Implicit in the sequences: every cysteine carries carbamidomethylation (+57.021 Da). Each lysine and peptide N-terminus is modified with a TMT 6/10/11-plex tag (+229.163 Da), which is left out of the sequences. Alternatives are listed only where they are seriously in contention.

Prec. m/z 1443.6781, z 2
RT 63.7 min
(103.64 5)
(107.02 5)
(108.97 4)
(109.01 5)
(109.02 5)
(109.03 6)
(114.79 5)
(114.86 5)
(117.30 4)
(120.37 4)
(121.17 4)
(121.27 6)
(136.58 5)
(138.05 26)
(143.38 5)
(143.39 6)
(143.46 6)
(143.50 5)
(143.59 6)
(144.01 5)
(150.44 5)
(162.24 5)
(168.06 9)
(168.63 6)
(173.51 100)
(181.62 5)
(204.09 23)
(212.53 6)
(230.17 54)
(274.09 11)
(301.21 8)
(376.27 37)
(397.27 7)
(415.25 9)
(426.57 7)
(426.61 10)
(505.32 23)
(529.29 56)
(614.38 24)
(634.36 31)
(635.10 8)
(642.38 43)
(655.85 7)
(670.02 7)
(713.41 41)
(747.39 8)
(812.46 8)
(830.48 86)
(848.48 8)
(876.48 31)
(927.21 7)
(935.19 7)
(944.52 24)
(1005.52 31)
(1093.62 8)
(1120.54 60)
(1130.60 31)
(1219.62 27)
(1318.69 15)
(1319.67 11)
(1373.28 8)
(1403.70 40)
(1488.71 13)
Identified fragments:
830.48: y5
529.29: b3
230.17: cleaved tag
642.38: b4
713.41: b5
376.27: y1
634.36: y3
1130.60: y7
614.38: a4
944.52: y6
505.32: y2
1488.71: y11
415.25: b2
301.21: b1
Possible identities:
- ANNIAY[Phospho]EDVVGGEDWNPVEEK (confident)
Modified residues: phosphorylation on Y6
Molecular formula: C118[13C]8H191N28[15N]2O45P
Monoisotopic mass: 2885.3526 Da
Precursor mass error: -3.8 ppm
Matched intensity: 44%
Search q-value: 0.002
From protein: Secretogranin-2 (SCG2, P13521)
Species: Homo sapiens
Order taken from the database: Y6-V10, G11-D14, P17-V18

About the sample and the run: Organism(s): Homo sapiens. Experimental condition: material: pituitary tumour tissue; clinical group: non-functioning pituitary tumour; extract: TiO2 phosphopeptide enrichment; tmt channels: non-invasive/non-recurrent (126), invasive (127, 129), recurrent (130); fraction: bRPLC fraction 7. Proteins were cut into peptides with trypsin. The measurements used LTQ Orbitrap as the mass spectrometer and HCD for fragmentation.